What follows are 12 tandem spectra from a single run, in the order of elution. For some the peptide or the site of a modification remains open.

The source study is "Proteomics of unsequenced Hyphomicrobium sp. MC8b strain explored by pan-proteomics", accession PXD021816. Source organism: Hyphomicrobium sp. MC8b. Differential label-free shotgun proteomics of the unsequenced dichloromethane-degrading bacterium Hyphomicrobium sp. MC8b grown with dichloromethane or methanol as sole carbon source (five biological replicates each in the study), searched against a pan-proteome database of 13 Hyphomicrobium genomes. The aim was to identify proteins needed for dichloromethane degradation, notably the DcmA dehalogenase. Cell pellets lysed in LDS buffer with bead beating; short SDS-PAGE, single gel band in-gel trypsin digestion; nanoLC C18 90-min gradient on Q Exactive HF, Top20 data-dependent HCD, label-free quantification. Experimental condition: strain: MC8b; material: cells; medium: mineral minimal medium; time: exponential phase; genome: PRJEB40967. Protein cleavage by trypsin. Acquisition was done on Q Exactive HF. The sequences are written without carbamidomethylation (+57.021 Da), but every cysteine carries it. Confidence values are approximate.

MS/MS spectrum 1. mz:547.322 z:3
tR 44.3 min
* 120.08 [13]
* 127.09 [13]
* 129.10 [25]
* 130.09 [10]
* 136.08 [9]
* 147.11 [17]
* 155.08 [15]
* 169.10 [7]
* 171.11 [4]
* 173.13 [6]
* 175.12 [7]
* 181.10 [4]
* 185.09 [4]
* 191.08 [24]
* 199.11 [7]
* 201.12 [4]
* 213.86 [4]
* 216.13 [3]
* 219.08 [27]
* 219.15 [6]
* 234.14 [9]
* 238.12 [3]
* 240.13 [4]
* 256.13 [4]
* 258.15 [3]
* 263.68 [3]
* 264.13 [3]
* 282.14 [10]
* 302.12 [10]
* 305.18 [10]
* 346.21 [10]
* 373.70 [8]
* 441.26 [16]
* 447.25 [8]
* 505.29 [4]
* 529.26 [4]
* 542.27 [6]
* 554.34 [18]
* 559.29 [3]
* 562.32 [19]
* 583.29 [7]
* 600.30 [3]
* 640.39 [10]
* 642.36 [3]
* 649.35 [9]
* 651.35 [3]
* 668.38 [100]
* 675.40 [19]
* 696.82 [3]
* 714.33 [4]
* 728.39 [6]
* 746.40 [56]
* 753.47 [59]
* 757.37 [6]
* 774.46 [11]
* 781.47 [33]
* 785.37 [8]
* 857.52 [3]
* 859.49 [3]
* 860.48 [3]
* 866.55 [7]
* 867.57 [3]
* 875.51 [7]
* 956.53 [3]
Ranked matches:
  GR(me)AAALNIIPTTTGAAK [high, 85%]
  something unlisted [very low, 15%]
Peak labels: {"b7": 668.38, "a8": 753.47, "y8": 746.40, "b8": 781.47, "y1-H2O": 129.10, "b6": 554.34, "y1": 147.11, "b5": 441.26, "a7": 640.39, "y1-NH3": 130.09, "y4": 346.21, "y7": 649.35, "y5": 447.25, "y8(2+)": 373.70, "internal-PT": 199.11, "y8-H2O": 728.39, "y2-NH3": 201.12, "internal-PT-CO": 171.11, "internal-PTTTGA": 529.26, "internal-PT-H2O": 181.10, "y9": 859.49, "b7-NH3": 651.35}

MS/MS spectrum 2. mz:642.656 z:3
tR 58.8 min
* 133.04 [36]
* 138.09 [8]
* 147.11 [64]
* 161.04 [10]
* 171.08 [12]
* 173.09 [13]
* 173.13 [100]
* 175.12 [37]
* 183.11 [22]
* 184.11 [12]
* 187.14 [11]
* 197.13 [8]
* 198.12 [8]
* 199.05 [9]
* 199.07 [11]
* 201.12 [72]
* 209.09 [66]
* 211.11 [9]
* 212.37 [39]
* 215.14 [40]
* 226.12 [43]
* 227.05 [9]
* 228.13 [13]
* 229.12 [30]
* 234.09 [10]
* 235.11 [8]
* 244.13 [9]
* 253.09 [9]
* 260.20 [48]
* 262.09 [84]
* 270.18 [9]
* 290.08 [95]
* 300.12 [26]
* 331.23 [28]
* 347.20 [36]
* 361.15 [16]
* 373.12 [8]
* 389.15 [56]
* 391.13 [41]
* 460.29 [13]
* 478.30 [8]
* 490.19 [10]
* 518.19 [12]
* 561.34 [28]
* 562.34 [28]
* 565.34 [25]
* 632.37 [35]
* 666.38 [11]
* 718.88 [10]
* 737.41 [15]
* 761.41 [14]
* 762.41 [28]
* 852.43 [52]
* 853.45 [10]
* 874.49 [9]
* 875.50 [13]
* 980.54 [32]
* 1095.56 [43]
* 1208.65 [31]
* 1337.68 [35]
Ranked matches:
  VTCEVT(fo)LDKDATSFALK [high, 85%]
  something unlisted [very low, 15%]
Peak labels: {"a2": 173.13, "b2": 201.12, "y1": 147.11, "internal-CEV": 389.15, "y8": 852.43, "y2": 260.20, "y10": 1095.56, "internal-TCE": 391.13, "imm(C(cam))": 133.04, "y12": 1337.68, "y9": 980.54, "y11": 1208.65, "y3": 331.23, "y5": 565.34, "b2-H2O": 183.11, "b3": 361.15, "y7": 737.41, "y4-H2O": 460.29, "internal-CEVT(fo)": 518.19, "y6": 666.38, "y13(2+)": 718.88, "b4": 490.19, "y4": 478.30, "internal-TCE-H2O": 373.12}

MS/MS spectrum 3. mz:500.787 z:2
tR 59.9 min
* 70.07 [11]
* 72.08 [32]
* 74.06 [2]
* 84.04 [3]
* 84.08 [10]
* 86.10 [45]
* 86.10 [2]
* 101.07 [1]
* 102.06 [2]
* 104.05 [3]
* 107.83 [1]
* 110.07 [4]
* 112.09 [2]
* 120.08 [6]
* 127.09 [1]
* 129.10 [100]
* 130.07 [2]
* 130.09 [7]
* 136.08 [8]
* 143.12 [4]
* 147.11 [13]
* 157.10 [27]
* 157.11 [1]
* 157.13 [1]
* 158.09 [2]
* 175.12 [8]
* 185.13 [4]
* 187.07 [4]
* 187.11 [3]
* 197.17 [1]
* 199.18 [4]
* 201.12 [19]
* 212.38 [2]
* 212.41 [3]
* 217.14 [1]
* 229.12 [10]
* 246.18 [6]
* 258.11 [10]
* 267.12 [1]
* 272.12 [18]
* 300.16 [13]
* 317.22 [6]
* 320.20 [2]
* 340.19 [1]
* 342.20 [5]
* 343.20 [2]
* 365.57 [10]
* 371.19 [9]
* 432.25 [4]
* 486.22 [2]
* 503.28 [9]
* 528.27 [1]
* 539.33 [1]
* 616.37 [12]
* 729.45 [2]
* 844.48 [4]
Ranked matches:
  GVDILAN(deam)AVK [very high, 99%]
Peak labels: {"a2": 129.10, "imm(L/I)": 86.10, "imm(V)": 72.08, "b2": 157.10, "internal-DI-CO": 201.12, "b3": 272.12, "y1": 147.11, "internal-LAN(deam)": 300.16, "y6": 616.37, "imm(K-NH3)": 84.08, "internal-DI": 229.12, "internal-AN(deam)A": 258.11, "y5": 503.28, "internal-LAN(deam)A": 371.19, "y1-NH3": 130.09, "y3": 317.22, "y2": 246.18, "internal-DIL": 342.20, "internal-LA": 185.13, "y8": 844.48, "internal-AN(deam)": 187.07, "y4": 432.25, "y7": 729.45, "internal-LA-CO": 157.13}

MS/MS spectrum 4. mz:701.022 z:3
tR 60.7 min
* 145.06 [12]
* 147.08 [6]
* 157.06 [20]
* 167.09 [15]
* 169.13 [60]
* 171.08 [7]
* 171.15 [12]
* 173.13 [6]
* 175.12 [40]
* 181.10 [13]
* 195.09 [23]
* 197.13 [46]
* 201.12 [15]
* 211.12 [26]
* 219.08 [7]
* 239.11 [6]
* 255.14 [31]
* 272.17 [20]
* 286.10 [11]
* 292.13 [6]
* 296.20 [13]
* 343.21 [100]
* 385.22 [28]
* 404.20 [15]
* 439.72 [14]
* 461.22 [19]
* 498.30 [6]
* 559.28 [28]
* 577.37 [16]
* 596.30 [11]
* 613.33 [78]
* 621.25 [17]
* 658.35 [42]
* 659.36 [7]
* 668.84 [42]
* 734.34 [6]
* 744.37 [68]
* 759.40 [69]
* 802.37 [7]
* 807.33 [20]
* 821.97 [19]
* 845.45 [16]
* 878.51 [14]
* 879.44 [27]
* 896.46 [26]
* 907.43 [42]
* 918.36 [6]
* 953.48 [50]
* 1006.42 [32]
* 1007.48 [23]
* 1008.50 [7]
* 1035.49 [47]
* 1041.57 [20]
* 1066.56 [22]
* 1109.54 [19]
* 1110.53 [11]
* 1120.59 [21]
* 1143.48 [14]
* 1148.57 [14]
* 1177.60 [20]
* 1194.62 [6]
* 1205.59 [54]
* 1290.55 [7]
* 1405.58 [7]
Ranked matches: no peptide assigned

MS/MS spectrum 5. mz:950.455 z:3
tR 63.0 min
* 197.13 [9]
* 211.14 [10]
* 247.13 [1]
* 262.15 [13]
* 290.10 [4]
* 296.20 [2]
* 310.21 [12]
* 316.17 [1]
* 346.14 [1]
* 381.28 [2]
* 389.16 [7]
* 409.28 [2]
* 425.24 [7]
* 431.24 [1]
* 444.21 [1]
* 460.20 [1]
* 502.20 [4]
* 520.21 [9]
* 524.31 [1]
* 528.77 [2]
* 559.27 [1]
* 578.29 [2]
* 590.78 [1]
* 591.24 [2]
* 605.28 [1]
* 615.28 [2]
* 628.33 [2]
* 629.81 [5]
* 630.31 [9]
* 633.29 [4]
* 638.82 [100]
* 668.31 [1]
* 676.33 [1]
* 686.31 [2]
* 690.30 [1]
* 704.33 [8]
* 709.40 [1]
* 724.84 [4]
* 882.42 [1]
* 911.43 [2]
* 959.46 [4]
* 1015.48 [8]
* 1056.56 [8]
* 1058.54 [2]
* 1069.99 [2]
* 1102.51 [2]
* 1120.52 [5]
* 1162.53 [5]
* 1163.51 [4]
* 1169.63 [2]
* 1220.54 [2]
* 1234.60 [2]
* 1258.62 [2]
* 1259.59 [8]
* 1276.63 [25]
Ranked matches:
  VPLVDGQGNFGSIDGDPPAAERYTESR via the M+2 peak [moderate, 75%]
  VPLVDGQ(deam)GNFGSIDGDPPAAERYTESR via the M+1 peak [very low, 10%]
  VPLVDGQGN(deam)FGSIDGDPPAAERYTESR via the M+1 peak [very low, 5%]
Either deamidation, or the instrument picked a heavier isotope.
Peak labels (first sequence): {"y11(2+)": 638.82, "y11": 1276.63, "y2": 262.15, "b3": 310.21, "internal-PL": 211.14, "b2": 197.13, "y11-NH3(2+)": 630.31, "y11-NH3": 1259.59, "y22(2+)": 1162.53, "y11-H2O(2+)": 629.81, "y13(2+)": 724.84, "y20(2+)": 1069.99, "y11-H2O": 1258.62, "b4": 409.28, "a4": 381.28, "b5": 524.31, "y16(2+)": 882.42, "b7": 709.40}

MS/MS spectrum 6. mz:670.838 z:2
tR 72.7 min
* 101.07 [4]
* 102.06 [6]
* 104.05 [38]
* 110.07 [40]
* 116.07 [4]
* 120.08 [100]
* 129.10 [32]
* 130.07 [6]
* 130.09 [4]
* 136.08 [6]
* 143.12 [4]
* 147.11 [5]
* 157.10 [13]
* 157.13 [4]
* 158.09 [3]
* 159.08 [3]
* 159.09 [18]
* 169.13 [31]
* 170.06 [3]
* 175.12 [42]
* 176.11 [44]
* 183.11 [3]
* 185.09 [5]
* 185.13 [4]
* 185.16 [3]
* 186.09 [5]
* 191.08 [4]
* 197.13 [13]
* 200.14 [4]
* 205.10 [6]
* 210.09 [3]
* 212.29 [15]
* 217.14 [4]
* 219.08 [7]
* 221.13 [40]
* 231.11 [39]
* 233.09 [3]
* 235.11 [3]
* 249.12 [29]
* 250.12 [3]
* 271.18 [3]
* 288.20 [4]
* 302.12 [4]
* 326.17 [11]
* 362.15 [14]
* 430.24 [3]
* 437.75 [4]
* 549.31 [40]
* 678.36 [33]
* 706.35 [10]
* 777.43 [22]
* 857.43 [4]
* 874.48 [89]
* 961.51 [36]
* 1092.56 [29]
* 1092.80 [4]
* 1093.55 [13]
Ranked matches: unidentified

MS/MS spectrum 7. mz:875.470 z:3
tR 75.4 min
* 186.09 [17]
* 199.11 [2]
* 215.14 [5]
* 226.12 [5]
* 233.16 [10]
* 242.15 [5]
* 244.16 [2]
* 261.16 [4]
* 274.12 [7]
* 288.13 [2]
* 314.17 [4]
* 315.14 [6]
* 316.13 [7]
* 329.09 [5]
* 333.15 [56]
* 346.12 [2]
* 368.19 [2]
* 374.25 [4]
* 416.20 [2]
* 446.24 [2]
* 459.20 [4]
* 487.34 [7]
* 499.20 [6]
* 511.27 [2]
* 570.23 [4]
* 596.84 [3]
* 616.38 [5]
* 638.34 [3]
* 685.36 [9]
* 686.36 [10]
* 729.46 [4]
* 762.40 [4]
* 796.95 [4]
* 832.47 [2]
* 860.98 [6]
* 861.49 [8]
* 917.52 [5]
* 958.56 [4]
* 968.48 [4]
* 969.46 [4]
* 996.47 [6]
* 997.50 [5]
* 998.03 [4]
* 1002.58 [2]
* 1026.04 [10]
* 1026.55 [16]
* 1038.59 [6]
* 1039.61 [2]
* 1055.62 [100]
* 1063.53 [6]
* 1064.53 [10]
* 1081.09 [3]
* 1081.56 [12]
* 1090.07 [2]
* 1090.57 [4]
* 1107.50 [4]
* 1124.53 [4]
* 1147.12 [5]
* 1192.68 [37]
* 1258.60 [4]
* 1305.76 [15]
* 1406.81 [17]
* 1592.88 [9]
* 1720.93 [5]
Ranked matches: no confident match

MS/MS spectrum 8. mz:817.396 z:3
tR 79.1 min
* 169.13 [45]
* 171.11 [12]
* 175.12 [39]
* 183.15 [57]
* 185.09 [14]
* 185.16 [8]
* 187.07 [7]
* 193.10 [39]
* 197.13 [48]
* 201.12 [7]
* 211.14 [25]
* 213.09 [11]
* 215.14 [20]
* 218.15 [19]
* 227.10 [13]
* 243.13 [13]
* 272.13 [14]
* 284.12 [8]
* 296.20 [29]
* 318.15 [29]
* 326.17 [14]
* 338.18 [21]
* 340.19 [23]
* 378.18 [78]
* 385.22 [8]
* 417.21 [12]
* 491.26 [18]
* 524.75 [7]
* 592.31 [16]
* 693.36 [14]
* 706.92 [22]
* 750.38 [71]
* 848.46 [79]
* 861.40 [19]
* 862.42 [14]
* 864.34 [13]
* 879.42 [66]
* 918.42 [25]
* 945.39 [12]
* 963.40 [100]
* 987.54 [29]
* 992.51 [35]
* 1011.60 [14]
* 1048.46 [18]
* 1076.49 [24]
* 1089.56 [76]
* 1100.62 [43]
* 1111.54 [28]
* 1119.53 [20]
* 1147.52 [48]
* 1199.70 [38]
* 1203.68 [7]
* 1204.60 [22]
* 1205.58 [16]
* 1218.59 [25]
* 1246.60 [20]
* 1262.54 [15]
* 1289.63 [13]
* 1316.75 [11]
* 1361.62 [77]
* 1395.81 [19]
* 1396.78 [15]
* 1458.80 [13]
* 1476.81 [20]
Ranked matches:
  VGTGEGPEVDIAVDPLEGTTICAK with a sodium ion in place of a proton (+21.982 Da); the site is not settled [high, 90%]
Peak labels: {"b10": 963.40, "y3": 378.18, "b14": 1361.62, "y10": 1089.56, "y7": 750.38, "y8": 879.42, "internal-PL-CO": 183.15, "internal-TI-H2O": 197.13, "b12": 1147.52, "y9": 992.51, "internal-PL": 211.14, "a13": 1218.59, "b11": 1076.49, "internal-PLE": 340.19, "y6-H2O(2+)": 338.18, "a12": 1119.53, "b13": 1246.60, "internal-TI": 215.14, "y8-H2O": 861.40, "y2": 218.15, "y4": 491.26, "y5": 592.31, "y16(2+)": 862.42, "internal-PEV": 326.17, "y6": 693.36, "internal-DP-CO": 185.09, "internal-LE": 243.13, "internal-PE": 227.10, "b10-H2O": 945.39, "internal-AV": 171.11, "internal-DP": 213.09, "internal-EGP": 284.12, "y2-NH3": 201.12, "internal-GE": 187.07}

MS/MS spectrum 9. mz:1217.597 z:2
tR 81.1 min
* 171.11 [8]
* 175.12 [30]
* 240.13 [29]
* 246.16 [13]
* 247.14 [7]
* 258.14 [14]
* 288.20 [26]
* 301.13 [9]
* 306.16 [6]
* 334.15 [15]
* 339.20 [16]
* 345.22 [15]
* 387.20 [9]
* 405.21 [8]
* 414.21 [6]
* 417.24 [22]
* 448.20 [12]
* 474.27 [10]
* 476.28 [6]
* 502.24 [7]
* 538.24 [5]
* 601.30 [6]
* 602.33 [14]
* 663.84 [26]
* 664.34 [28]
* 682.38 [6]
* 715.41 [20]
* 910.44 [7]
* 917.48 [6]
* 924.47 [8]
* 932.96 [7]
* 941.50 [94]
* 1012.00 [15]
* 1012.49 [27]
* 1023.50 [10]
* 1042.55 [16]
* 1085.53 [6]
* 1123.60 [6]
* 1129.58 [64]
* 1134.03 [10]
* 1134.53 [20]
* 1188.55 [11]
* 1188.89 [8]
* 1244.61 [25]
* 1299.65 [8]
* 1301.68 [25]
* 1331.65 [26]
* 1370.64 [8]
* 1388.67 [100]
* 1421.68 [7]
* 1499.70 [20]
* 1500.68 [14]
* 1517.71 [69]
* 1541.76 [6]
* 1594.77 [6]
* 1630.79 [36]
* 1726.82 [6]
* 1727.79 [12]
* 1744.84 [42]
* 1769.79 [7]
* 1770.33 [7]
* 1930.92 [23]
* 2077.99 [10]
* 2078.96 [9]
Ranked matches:
  VASVFWNLEGSDSTPELQEVAR [very high, 99%]
Peak labels: {"y13": 1388.67, "y8": 941.50, "y14": 1517.71, "y10": 1129.58, "y16": 1744.84, "y15": 1630.79, "y1": 175.12, "b3-H2O": 240.13, "y12": 1331.65, "y11": 1244.61, "y17": 1930.92, "y14-H2O": 1499.70, "y6": 715.41, "y9": 1042.55, "b4-H2O": 339.20, "y3": 345.22, "y5": 602.33, "b3": 258.14, "y14-NH3": 1500.68, "y2": 246.16, "y16-NH3": 1727.79, "internal-FWN": 448.20, "y18": 2077.99, "y4": 474.27, "internal-WN": 301.13, "internal-ASVF": 405.21, "y8-NH3": 924.47, "b2": 171.11, "y13-H2O": 1370.64, "internal-VF": 247.14, "y16-H2O": 1726.82, "b8": 917.48, "b10-H2O": 1085.53, "internal-WNL": 414.21}

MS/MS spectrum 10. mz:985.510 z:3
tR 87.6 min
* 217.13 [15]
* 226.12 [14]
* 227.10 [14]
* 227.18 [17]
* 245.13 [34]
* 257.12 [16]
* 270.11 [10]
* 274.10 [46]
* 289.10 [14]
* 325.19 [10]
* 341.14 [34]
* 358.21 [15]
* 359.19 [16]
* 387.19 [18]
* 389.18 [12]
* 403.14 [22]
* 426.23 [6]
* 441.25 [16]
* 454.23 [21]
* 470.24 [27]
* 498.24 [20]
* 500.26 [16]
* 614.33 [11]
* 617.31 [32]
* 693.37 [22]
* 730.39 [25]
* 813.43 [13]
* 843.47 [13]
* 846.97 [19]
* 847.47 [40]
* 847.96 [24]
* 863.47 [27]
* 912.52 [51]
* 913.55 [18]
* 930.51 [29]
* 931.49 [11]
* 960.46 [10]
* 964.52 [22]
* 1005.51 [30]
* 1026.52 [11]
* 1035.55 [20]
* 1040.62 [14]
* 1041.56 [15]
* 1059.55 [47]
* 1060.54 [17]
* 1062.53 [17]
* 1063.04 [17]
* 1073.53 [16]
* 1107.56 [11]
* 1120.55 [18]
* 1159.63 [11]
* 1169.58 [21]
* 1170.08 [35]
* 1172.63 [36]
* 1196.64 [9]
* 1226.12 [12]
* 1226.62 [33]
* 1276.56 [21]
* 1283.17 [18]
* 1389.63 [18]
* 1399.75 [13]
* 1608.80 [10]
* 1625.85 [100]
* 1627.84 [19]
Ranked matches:
  AGKPFITVNCGAIPENLIESILFGHEK [high, 90%]
Peak labels: {"y14": 1625.85, "y9": 1059.55, "y10": 1172.63, "internal-PEN": 341.14, "y5": 617.31, "y18-NH3(2+)": 1005.51, "y8": 930.51, "y4": 470.24, "y6": 730.39, "internal-NCGA": 403.14, "internal-IPEN": 454.23, "y19-NH3(2+)": 1062.53, "b7(2+)": 358.21, "internal-CGA": 289.10, "y12": 1399.75, "y7": 843.47, "y14(2+)": 813.43}

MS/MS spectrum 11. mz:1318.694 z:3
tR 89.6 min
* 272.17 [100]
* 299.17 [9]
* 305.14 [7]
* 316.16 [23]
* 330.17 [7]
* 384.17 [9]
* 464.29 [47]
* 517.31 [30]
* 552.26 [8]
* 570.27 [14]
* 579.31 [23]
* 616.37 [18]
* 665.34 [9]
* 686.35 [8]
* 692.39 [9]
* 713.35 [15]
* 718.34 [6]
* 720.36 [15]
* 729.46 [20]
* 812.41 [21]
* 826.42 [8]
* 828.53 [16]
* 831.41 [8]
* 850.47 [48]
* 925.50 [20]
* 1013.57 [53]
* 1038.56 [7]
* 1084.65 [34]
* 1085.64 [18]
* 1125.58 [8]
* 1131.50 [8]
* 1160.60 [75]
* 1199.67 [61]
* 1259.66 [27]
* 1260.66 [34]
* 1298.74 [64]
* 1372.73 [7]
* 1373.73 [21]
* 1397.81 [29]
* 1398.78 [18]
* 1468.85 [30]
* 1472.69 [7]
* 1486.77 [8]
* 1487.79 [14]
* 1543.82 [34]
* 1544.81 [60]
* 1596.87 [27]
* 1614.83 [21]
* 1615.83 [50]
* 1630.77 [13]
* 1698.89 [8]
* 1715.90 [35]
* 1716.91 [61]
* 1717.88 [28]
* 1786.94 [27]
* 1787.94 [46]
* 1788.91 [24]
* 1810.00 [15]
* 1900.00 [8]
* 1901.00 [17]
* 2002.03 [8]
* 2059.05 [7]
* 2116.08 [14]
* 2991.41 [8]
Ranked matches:
  LVDVAQDAIISEVDCGTDAGINVQAVVDAGQVIVSLAAR via the M+2 peak [high, 90%]
Peak labels: {"y13": 1298.74, "y12": 1199.67, "y11": 1084.65, "y5": 517.31, "y15": 1468.85, "y14": 1397.81, "b8": 812.41, "b9": 925.50, "y7": 729.46, "y6": 616.37, "y8": 828.53, "y18": 1810.00, "internal-VAQ": 299.17, "internal-ISE": 330.17}

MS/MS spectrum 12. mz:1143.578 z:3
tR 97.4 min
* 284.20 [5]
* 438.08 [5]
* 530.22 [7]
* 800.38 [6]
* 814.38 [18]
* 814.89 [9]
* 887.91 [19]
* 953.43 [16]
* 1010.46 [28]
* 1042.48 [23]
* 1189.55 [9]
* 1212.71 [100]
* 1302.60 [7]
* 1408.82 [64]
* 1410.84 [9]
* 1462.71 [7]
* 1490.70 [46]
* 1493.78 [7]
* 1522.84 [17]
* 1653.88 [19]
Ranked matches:
  LAAGTDRP(ox)EDFIGMHFMNPVPLMELVELIR via the M+1 peak [high, 90%]
Peak labels: {"y10": 1212.71, "y12": 1408.82, "b14": 1490.70, "b18(2+)": 1010.46, "b10": 1042.48, "b16(2+)": 887.91, "y14": 1653.88, "b15(2+)": 814.38, "y13": 1522.84, "b17(2+)": 953.43, "b11": 1189.55}